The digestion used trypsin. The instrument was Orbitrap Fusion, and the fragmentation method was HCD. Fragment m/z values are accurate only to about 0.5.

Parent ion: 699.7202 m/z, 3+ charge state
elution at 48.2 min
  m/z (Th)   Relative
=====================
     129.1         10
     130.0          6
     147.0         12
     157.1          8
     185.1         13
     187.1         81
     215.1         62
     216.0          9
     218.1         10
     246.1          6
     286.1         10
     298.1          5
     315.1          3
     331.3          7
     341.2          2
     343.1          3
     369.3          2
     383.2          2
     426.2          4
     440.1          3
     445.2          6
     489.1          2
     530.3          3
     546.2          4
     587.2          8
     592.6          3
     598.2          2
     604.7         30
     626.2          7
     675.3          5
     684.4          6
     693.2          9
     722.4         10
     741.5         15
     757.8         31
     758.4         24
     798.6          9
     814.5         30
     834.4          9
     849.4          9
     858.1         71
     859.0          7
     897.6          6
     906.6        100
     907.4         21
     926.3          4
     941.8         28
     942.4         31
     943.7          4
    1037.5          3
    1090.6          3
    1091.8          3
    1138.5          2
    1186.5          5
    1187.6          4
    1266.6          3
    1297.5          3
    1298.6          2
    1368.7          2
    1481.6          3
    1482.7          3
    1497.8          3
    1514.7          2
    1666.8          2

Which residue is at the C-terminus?
Lysine, symbol K.

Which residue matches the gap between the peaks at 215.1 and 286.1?
The difference is 71.0, which corresponds to alanine (A), residue mass 71.0.

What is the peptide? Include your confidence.
TLAPSIATRPQWTQTNLAK
Match confidence: 99%

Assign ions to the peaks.
906.6: y16²⁺; 187.1: a2; 858.1: y15²⁺; 215.1: b2; 757.8: y13²⁺; 942.4: y17²⁺; 604.7: y16³⁺; 814.5: y14²⁺; 147.0: y1; 286.1: b3; 722.4: y12²⁺; 129.1: y1-H2O; 218.1: y2; 849.4: y15-NH3²⁺ or y15-H2O²⁺; 331.3: y3; 897.6: y16-H2O²⁺; 445.2: y4; 1186.5: y10; 546.2: y5; 1187.6: y10 M+1; 1497.8: y13-NH3; 383.2: b4; 1514.7: y13

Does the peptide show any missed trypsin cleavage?
No missed cleavages.

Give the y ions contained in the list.
y1, y2, y3, y4, y5, y10, y12, y13, y14, y15, y16 and y17.

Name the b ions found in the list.
b2, b3 and b4.

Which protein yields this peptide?
Treacher Collins-Franceschetti syndrome 1 S homeolog isoform X1 (tcof1.S, A0A8J0UYA2), residues 894 to 912; it is shared, with other genes numbering 1.